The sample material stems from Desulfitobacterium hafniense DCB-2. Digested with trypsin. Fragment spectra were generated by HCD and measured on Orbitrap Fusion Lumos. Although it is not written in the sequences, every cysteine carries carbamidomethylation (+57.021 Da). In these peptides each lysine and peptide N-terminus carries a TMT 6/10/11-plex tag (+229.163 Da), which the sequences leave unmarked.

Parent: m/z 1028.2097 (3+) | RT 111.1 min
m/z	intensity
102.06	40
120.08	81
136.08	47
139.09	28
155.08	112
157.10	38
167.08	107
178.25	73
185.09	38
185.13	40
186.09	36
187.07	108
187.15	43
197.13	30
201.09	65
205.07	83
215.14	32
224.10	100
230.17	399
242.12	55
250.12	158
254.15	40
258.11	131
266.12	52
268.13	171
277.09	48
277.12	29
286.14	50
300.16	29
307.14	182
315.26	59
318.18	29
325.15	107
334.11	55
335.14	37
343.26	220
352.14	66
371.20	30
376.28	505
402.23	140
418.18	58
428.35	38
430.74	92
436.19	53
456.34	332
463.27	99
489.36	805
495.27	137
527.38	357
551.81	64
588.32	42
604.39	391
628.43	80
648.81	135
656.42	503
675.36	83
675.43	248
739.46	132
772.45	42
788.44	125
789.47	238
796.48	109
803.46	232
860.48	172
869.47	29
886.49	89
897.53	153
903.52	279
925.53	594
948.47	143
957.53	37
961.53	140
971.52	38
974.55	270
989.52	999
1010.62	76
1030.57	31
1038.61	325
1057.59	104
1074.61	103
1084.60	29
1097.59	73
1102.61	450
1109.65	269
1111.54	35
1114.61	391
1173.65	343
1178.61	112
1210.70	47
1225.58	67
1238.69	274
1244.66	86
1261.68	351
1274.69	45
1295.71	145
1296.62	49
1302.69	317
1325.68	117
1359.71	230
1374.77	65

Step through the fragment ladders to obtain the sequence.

Taking the precursor at m/z 1028.2097 with its charge of 3+, we get a neutral mass of 3081.607 Da.

y ladder, starting at 19.018 for water plus a proton, read from the C-terminus:
y1 376.28: +357.26 = K(+229.16)
y2 489.36: +113.08 = L/I
y3 604.39: +115.03 = D
y4 675.43: +71.04 = A
y5 789.47: +114.04 = N
y6 903.52: +114.05 = N
y7 974.55: +71.03 = A
y9 1178.61: +204.06 = a gap, perhaps G + M(+15.99)
y10 1325.68: +147.07 = F
Taking the last y ion from MH+ leaves 1756.93 = an open gap

The b ions, taken from the N-terminus, build up from a proton (1.007):
b1 343.26: +342.25 = L/I with the terminal +229.16
b2 456.34: +113.08 = L/I
b3 527.38: +71.04 = A
b4 656.42: +129.04 = E
b5 803.46: +147.04 = M(+15.99)
b6 860.48: +57.02 = G
b7 989.52: +129.04 = E
b8 1102.61: +113.09 = L/I
b9 1173.65: +71.04 = A
b10 1302.69: +129.04 = E
b11 1359.71: +57.02 = G

Between the cleavages of b 1359.71 and y 1325.68, by the precursor mass: 398.23 = an open gap

Putting the steps together: LLAEM[+15.9949]GELAEG{398.23}F{204.06}ANNADLK. This is not a full sequence. L = Leu or Ile.

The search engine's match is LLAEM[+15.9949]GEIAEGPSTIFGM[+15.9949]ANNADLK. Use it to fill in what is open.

- PSTI: calculated 398.217, observed 398.23
- GM[+15.9949]: calculated 204.057, observed 204.06
The peptide's calculated mass is 3081.577 Da.

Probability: 99%
Labelled peaks:
m/z 102.06: immonium E
m/z 120.08: immonium F
m/z 155.08: internal GP
m/z 157.10: internal PS-CO
m/z 167.08: internal PS-H2O
m/z 185.09: internal PS
m/z 185.13: internal LA
m/z 186.09: internal AN
m/z 187.07: internal GE
m/z 187.15: internal TI-CO
m/z 197.13: internal TI-H2O
m/z 201.09: internal AE
m/z 205.07: internal M[+15.9949]G
m/z 215.14: internal TI
m/z 224.10: internal GPS-H2O
m/z 230.17: whole tag
m/z 242.12: internal GPS
m/z 258.11: internal AEG
m/z 268.13: internal PST-H2O
m/z 277.09: internal EM[+15.9949]
m/z 286.14: internal PST
m/z 300.16: internal GEI
m/z 315.26: a1
m/z 318.18: internal IFG
m/z 334.11: internal EM[+15.9949]G
m/z 343.26: b1
m/z 352.14: internal FGM[+15.9949]
m/z 371.20: internal GEIA
m/z 376.28: y1
m/z 428.35: a2
m/z 456.34: b2
m/z 489.36: y2
m/z 527.38: b3
m/z 604.39: y3
m/z 628.43: a4
m/z 656.42: b4
m/z 675.43: y4
m/z 739.46: b5-CH4SO
m/z 772.45: y5-NH3
m/z 789.47: y5
m/z 796.48: b6-CH4SO
m/z 803.46: b5
m/z 860.48: b6
m/z 886.49: y6-NH3
m/z 903.52: y6
m/z 925.53: b7-CH4SO
m/z 957.53: y7-NH3
m/z 961.53: a7
m/z 971.52: b7-H2O
m/z 974.55: y7
m/z 989.52: b7
m/z 1038.61: b8-CH4SO
m/z 1057.59: y8-CH4SO
m/z 1074.61: a8
m/z 1084.60: b8-H2O
m/z 1102.61: b8
m/z 1109.65: b9-CH4SO
m/z 1114.61: y9-CH4SO
m/z 1173.65: b9
m/z 1178.61: y9
m/z 1238.69: b10-CH4SO
m/z 1261.68: y10-CH4SO
m/z 1274.69: a10
m/z 1295.71: b11-CH4SO
m/z 1302.69: b10
m/z 1325.68: y10
m/z 1359.71: b11
m/z 1374.77: y11-CH4SO